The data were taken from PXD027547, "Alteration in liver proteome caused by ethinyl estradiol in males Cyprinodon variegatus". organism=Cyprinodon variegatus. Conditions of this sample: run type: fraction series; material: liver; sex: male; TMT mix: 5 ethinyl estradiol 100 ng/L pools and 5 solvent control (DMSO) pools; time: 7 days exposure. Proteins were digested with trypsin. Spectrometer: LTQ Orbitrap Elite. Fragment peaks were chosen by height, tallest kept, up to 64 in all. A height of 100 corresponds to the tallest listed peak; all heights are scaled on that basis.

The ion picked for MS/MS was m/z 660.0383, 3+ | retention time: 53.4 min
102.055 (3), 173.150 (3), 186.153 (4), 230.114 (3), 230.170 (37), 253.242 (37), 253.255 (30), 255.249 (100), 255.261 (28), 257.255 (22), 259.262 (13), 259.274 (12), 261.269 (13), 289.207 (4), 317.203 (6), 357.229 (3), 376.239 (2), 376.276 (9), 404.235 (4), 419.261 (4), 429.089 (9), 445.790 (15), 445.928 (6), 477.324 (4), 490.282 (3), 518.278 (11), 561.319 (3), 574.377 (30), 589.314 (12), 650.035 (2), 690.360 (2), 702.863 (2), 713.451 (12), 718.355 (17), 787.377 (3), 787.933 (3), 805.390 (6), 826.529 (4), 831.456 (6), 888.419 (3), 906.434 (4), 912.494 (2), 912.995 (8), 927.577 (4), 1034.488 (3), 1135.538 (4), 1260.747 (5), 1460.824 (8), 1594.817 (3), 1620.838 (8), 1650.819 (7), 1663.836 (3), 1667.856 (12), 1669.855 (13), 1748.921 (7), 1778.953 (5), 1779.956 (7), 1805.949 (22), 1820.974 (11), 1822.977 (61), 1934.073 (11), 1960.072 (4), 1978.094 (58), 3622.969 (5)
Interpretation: (tmt)-SSNAESTQTIRPTK(tmt)
Confidence in the match: 0.99
Mods: a TMT 6/10/11-plex tag on the N-terminus and a TMT 6/10/11-plex tag on K14
Calculated monoisotopic mass: 1977.0897 Da
Mass error: +1.7 ppm
Share of listed intensity explained: 36%
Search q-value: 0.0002
Protein match: chymotrypsin (A0A3Q2C965)
Stretches of unproven order: I10-R11
Peak assignments: 102.055 immonium E, 230.170 cleaved tag, 289.207 a1, 317.203 b1, 357.229 y4-NH3^2+, 376.239 a2, 376.276 y1, 404.235 b2, 477.324 y2, 490.282 a3, 518.278 b3, 561.319 a4, 574.377 y3, 589.314 b4, 690.360 a5, 702.863 b11^2+, 713.451 y4-NH3, 718.355 b5, 787.377 b6-H2O, 787.933 y12^2+, 805.390 b6, 826.529 y5-NH3, 831.456 y13^2+, 888.419 b7-H2O, 906.434 b7, 927.577 y6-NH3, 1034.488 b8, 1135.538 b9, 1260.747 y9, 1460.824 y11, 1978.094 precursor